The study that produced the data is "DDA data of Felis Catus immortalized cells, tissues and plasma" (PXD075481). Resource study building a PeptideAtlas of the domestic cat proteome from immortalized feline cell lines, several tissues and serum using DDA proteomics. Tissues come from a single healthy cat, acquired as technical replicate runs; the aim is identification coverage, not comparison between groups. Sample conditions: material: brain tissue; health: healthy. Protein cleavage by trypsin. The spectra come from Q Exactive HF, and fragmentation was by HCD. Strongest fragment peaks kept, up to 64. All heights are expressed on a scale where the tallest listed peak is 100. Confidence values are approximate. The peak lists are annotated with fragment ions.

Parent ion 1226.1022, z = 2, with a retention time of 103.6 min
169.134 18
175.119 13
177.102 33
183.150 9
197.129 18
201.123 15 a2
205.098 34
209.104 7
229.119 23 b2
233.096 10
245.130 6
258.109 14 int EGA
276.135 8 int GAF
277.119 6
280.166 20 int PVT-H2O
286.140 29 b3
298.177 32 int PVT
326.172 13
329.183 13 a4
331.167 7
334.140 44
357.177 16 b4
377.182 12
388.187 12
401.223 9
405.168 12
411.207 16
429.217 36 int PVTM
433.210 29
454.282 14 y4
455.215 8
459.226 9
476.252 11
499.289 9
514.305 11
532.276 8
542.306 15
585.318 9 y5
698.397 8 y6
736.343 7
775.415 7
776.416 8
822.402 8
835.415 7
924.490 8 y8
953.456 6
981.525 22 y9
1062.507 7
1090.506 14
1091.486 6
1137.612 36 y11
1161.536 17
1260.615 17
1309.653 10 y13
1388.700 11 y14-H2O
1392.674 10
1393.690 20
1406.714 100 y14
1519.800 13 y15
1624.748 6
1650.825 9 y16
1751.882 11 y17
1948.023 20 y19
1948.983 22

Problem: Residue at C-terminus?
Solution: Residue: lysine (K).

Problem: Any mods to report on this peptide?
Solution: None to report.

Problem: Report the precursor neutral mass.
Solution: (m/z − 1.00728) × 2 = 2450.190 Da.

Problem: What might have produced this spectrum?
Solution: VEGAFPVTMLPGDGVGPELMHAVK (prob. 0.90)
Likely also present: GFEVVYMTEPIDEYC(+57.02)VQQLK/2 at m/z 1224.58, with 205.098 b2, 334.140 b3, 433.210 b4, 532.276 b5, 775.415 y6